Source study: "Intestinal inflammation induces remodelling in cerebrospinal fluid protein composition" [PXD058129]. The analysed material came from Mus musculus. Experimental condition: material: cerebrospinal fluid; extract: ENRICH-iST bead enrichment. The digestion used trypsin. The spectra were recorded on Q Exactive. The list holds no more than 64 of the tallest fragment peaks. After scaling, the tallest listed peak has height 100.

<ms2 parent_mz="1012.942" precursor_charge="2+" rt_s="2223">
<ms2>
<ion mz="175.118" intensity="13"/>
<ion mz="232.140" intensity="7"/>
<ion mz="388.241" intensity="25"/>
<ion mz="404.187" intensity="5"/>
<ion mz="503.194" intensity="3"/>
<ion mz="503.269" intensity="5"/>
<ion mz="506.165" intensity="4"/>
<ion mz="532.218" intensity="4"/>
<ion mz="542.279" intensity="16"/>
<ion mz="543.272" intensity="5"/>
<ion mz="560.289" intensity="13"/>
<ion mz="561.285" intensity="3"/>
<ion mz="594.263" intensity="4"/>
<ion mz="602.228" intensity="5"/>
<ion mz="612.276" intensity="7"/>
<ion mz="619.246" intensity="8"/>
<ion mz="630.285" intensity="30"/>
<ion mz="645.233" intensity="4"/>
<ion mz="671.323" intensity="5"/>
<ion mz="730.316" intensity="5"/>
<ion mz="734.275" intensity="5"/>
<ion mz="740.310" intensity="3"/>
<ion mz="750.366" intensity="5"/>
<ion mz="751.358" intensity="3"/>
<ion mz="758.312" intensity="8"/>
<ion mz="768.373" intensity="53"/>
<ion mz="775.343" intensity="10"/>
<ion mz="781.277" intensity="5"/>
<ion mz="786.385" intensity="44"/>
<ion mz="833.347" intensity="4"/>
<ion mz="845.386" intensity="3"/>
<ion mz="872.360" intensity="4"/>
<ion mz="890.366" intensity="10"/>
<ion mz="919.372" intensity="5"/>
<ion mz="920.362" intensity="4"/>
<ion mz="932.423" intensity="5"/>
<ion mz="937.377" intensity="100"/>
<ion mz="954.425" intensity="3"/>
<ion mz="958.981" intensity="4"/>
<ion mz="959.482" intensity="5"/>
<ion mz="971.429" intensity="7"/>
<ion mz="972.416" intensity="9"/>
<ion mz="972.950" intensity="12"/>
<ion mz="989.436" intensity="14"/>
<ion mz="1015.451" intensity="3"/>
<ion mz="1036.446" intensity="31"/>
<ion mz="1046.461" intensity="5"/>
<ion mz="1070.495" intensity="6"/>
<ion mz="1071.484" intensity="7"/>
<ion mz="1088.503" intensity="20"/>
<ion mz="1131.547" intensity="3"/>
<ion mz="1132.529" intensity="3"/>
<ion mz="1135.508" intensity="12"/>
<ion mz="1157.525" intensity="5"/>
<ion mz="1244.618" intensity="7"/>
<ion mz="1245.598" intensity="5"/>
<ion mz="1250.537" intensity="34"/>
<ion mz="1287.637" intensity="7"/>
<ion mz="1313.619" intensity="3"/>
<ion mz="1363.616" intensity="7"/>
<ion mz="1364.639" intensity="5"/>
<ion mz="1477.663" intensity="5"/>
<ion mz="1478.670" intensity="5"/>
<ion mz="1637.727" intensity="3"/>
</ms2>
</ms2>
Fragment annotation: {"175.118": "y1 +R", "388.241": "y3 +GR", "503.269": "y4 +D", "560.289": "y5 +G", "786.385": "y7 +PE", "937.377": "y8 +C(triox)", "1036.446": "y9 +V", "1135.508": "y10 +V", "1250.537": "y11 +D", "1363.616": "y12 +I", "1477.663": "y13 +N", "775.343": "b8", "890.366": "b9 +D", "989.436": "b10 +V", "1088.503": "b11 +V", "542.279": "y5-H2O", "671.323": "y6-H2O", "768.373": "y7-H2O", "919.372": "y8-H2O", "645.233": "b7-NH3", "758.312": "b8-NH3", "872.360": "b9-H2O", "971.429": "b10-H2O", "972.416": "b10-NH3", "1070.495": "b11-H2O", "1071.484": "b11-NH3", "503.194": "internal-C(cam)NID", "612.276": "internal-PEGDGR", "1478.670": "y13 13C"}
Call: GVSGSC(cam)NIDVVC(triox)PEGDGRR - fairly confident
PTMs: carbamidomethylation on C6 and trioxidation on C12; Calculated mass: 2023.8688 Da; Cleavages seen: 11 of 18; Protein's organism: Achromobacter lyticus; Neutral mass: 2023.869 Da